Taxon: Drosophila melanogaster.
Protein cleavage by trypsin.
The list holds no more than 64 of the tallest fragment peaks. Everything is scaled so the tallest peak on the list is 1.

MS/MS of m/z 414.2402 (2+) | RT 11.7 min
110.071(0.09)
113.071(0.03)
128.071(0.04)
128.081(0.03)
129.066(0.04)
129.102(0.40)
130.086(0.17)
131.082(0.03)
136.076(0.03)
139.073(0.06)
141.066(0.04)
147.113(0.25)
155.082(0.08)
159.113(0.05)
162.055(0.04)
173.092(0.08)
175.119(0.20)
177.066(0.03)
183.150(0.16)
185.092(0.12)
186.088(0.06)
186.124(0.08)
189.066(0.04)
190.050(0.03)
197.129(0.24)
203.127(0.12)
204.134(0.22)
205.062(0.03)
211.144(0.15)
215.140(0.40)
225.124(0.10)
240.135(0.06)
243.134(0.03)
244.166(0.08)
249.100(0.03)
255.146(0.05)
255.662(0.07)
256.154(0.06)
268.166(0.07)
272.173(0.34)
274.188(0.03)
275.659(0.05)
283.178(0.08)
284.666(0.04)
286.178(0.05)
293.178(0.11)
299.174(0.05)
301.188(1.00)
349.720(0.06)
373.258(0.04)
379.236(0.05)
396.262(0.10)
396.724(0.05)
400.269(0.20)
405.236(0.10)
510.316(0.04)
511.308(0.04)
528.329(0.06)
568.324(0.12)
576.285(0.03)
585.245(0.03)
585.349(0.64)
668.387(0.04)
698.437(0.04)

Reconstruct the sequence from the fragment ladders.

At charge 2+, a precursor m/z of 414.2402 gives a neutral mass of 826.466 Da.

y ladder as read from the C-terminus, with water plus a proton (19.018) as the base:
y1 175.119: +156.101 = R
y2 272.173: +97.054 = P
y3 400.269: +128.096 = K
y4 528.329: +128.060 = Q
y5 585.349: +57.020 = G
y6 698.437: +113.088 = L/I
Delta mass, final y ion to intact peptide (MH+): 129.04 = E

The match is the peptide ELGQKPR. Its calculated mass is 826.466 Da. The mass differences alone cannot distinguish L from I.

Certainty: near certain
Peak annotations:
y5: 585.349
a2: 215.140
y2: 272.173
y1: 175.119
y3: 400.269
y5-17: 568.324
y5^2: 293.178
b2-18: 225.124
precursor-18^2: 405.236
y4: 528.329
y4-17^2: 256.154
y6^2: 349.720
y2-17: 255.146
internal LGQ: 299.174
y5-17^2: 284.666
y4-18: 510.316
y6: 698.437
b2: 243.134